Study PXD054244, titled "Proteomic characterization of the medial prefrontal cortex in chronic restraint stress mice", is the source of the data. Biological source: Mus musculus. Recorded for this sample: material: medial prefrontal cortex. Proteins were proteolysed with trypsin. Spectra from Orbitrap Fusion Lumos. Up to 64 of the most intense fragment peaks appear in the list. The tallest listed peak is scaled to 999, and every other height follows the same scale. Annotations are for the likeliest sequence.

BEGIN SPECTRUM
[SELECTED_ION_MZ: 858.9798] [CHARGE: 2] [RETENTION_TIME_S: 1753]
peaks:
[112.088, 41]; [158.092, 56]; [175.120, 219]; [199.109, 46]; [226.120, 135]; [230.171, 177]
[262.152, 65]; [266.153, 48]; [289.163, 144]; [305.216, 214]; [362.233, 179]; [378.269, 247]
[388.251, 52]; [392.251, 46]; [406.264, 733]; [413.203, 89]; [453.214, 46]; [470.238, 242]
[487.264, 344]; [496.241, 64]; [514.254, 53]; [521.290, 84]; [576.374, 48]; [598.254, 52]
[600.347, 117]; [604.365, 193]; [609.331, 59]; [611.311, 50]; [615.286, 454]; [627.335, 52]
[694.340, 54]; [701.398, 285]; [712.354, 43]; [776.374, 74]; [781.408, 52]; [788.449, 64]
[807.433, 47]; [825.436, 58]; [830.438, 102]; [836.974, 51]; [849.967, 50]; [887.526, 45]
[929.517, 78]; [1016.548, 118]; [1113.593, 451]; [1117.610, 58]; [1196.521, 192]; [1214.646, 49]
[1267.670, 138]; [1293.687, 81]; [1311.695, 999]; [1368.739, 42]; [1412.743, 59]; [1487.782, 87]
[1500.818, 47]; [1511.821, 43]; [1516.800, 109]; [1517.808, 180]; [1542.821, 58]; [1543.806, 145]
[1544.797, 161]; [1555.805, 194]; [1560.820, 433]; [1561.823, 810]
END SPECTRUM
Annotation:
y1: 175.120
y2: 262.152
y4: 487.264
y5: 600.347
y6: 701.398
y7: 830.438
y8: 929.517
y10: 1113.593
y11: 1214.646
y12: 1311.695
b1: 406.264
b3: 604.365
b5: 788.449
b6: 887.526
b8: 1117.610
y1-NH3: 158.092
y4-NH3: 470.238
y12-H2O: 1293.687
a1: 378.269
a3: 576.374
p-H2O++: 849.967
PT internal: 199.109
PQ internal: 226.120
PSVE internal: 413.203
PSVET internal: 514.254
PSVETL internal: 627.335
imm(R-NH3): 112.088
cleaved tag: 305.216
Candidate peptides:
1. [TMTpro]-TPTPSVETLPQSR | 99%
Formula: C68[13C]7H126N18[15N]2O25
Monoisotopic mass: 1715.9379 Da
Precursor error: +4.2 ppm
Matched intensity: 53%
From protein: Calmodulin-regulated spectrin-associated protein 1 (Camsap1, A2AHC3)
Residues: 1111-1123
Neutral mass: 1715.945 Da